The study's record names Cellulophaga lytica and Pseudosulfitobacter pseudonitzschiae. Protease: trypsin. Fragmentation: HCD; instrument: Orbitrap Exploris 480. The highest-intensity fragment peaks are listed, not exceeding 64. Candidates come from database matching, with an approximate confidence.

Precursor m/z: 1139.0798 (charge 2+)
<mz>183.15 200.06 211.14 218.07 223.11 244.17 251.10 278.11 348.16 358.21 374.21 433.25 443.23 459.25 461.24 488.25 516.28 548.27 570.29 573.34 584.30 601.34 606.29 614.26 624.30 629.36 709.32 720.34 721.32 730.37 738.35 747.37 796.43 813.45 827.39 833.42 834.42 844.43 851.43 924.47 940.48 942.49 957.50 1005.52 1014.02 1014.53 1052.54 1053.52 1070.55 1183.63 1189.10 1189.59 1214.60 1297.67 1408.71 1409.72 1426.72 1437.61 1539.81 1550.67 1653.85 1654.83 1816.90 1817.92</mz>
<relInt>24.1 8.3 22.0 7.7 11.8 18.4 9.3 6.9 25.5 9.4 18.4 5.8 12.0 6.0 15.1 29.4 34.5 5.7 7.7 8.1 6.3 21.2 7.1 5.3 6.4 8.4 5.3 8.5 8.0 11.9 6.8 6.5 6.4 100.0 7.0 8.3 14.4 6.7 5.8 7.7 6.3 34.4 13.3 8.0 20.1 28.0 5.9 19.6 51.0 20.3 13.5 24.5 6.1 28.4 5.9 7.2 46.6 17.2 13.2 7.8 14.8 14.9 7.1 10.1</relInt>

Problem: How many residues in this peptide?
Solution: 20 residues.

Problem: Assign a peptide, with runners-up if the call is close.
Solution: SYPIYNIENIQEPSIGTNPK
Match probability: 0.99
Alternative assignments: -

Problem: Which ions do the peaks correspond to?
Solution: int(PI-CO) (183.15) | int(PI) (211.14) | a2 (223.11) | y2 (244.17) | b2 (251.10) | int(YN) (278.11) | b3 (348.16) | y3 (358.21) | int(YPI) (374.21) | a4 (433.25) | b4-H2O (443.23) | y4 (459.25) | b4 (461.24) | int(PIYN) (488.25) | y5 (516.28) | int(PSIGTN) (570.29) | int(PIYNI) (601.34) | b5-H2O (606.29) | b5 (624.30) | y6 (629.36) | b6-H2O (720.34) | b6-NH3 (721.32) | b6 (738.35) | y8 (813.45) | b7-H2O (833.42) | b7 (851.43) | y9-H2O (924.47) | y9 (942.49) | y18-NH3^2 (1005.52) | y18^2 (1014.02) | y18^2 iso1 (1014.53) | y10-H2O (1052.54) | y10-NH3 (1053.52) | y10 (1070.55) | y11 (1183.63) | b10-H2O (1189.59) | y12 (1297.67) | y13-H2O (1408.71) | y13-H2O iso1 (1409.72) | y13 (1426.72) | y14 (1539.81) | y15 (1653.85) | y16 (1816.90)

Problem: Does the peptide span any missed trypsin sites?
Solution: None were missed.